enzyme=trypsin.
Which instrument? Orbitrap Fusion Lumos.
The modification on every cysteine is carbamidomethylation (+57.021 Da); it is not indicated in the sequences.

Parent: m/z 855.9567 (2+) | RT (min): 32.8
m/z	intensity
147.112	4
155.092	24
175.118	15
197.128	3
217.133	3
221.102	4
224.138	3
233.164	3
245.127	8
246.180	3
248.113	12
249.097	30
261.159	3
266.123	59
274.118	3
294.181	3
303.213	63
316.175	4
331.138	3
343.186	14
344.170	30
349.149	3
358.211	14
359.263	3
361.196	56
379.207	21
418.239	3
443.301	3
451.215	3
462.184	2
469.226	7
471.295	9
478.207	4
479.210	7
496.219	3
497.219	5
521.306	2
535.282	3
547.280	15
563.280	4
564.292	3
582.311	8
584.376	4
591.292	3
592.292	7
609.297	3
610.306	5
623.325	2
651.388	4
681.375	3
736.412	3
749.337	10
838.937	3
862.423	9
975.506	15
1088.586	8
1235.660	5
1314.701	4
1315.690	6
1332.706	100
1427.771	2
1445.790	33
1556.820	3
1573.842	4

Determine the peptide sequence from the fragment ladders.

The neutral mass is 1709.899 Da for the 2+ precursor at m/z 855.9567.

y series, read from the C-terminus, beginning at water plus a proton (19.018):
y1 175.118: +156.100 = R
y2 303.213: +128.095 = K
y3 418.239: +115.026 = D
y4 547.280: +129.041 = E
y6 749.337: +202.057 = a gap that could be D + S
y7 862.423: +113.086 = L/I
y8 975.506: +113.083 = L/I
y9 1088.586: +113.080 = L/I
y10 1235.660: +147.074 = F
y11 1332.706: +97.046 = P
y12 1445.790: +113.084 = L/I
y13 1573.842: +128.052 = Q
MH+ - last y ion: 137.06 = H

b ladder from the N-terminus, baseline proton = 1.007:
b2 266.123: +265.116 = a gap that could be H + Q
b3 379.207: +113.084 = L/I
b5 623.325: +244.118 = a gap that could be F + P, or L/I + M
b6 736.412: +113.087 = L/I

Combined: HQLPFLLL[202.057]EDKR. These steps give only the mass of each gap. Leu and Ile weigh the same, so both are written L.

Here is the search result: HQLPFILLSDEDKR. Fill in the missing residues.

202.057 Da is SD, whose residues add up to 202.059.
The whole peptide comes to 1709.910 Da, against 1709.899 measured.

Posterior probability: 99%
Interpreted peaks: y1 175.118, internal-PF-CO 217.133, internal-FI-CO 233.164, internal-PF 245.127, b2-H2O 248.113, b2-NH3 249.097, internal-FI 261.159, b2 266.123, y2 303.213, internal-LPF 358.211, b3-H2O 361.196, b3 379.207, y3 418.239, internal-LPFI 471.295, y4 547.280, internal-PFILL 584.376, b5 623.325, b6 736.412, y6 749.337, y7 862.423, y8 975.506, y9 1088.586, y10 1235.660, y11-H2O 1314.701, y11-NH3 1315.690, y11 1332.706, y12-H2O 1427.771, y12 1445.790, y13-NH3 1556.820, y13 1573.842